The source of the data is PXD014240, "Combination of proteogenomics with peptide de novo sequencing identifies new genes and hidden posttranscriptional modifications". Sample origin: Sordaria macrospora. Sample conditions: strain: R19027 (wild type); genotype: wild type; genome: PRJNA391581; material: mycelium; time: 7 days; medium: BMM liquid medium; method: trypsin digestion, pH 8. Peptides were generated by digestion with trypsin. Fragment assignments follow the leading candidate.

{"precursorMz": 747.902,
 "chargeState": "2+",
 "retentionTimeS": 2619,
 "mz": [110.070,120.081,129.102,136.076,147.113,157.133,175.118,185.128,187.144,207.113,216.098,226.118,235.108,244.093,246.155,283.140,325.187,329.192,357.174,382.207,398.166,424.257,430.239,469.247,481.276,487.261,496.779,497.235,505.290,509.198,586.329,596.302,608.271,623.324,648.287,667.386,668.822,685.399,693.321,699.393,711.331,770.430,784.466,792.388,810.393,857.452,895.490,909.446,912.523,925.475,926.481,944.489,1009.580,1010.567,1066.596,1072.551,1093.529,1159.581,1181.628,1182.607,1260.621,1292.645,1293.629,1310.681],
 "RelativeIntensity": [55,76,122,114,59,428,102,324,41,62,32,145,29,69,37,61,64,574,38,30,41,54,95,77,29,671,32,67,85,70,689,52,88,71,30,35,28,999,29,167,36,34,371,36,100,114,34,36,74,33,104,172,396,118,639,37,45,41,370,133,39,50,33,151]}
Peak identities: 685.399 = y7, 586.329 = y6, 487.261 = y5, 1066.596 = y11, 329.192 = y3, 157.133 = a2, 1009.580 = y10, 784.466 = y8, 1181.628 = y12, 185.128 = b2, 1310.681 = y13, 226.118 = internal PQ, 175.118 = y1, 810.393 = b8, 430.239 = y4, 505.290 = y10(2+), 469.247 = y5-H2O, 912.523 = y9, 325.187 = internal PQV, 283.140 = internal GPQ, 424.257 = internal PQVV, 1292.645 = y13-H2O, 398.166 = internal DGPQ, 711.331 = b7, 792.388 = b8-H2O, 667.386 = y7-H2O, 895.490 = y9-NH3, 1293.629 = y13-NH3, 496.779 = y10-NH3(2+), 382.207 = internal GPQV, 693.321 = b7-H2O
Candidate sequences: {"ALQ[+0.9840]DGPQVVVGTPGR": 0.98}
Calculated monoisotopic mass: 1493.7838 Da
Share of listed intensity explained: 75%
Protein match: ATP-dependent RNA helicase eIF4A (SMACR_00367, A0A8S8ZRD4)
Residues: 138-152
Observed mass: 1493.789 Da
Order not shown by the fragments: A1-L2, P13-G14